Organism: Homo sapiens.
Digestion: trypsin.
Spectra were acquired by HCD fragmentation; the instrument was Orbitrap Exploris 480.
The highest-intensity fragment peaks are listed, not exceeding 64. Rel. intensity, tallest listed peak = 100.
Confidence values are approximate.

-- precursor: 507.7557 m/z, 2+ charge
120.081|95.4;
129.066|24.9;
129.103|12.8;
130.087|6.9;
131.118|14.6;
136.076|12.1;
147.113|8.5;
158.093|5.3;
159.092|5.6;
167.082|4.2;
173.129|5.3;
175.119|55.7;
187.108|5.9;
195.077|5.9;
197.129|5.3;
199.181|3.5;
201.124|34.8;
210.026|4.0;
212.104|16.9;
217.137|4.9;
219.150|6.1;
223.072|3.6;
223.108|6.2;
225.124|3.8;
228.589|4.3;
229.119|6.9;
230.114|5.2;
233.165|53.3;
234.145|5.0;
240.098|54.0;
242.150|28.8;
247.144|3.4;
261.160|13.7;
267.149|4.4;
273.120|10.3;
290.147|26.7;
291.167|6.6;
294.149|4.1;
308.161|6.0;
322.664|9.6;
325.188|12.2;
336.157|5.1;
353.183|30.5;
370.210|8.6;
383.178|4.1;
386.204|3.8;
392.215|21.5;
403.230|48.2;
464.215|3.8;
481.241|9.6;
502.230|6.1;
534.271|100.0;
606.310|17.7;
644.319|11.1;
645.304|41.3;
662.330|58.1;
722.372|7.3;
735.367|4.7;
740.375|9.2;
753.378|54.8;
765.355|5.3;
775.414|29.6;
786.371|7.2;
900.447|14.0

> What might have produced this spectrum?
{"(-17.03)-QQLQMLDR": 0.99}

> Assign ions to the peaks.
158.09,y1-NH3
175.12,y1
201.12,internal LD-CO
212.10,a2
223.07,b2-NH3
229.12,internal LD
240.10,b2
242.15,internal QL
273.12,y2-NH3
290.15,y2
322.66,y5-H2O++
325.19,a3
336.16,b3-NH3
353.18,b3
370.21,internal QLQ
386.20,y3-NH3
403.23,y3
464.22,b4-NH3
481.24,b4
534.27,y4
644.32,y5-H2O
645.30,y5-NH3
662.33,y5
775.41,y6
Apparently also in the isolation window: LFFVDTGSK, 2+, precursor 507.27. Ions: y1 147.11, y2 234.15, b2 261.16, y3 291.17, y4 392.22, y6 606.31, y7 753.38, y8 900.45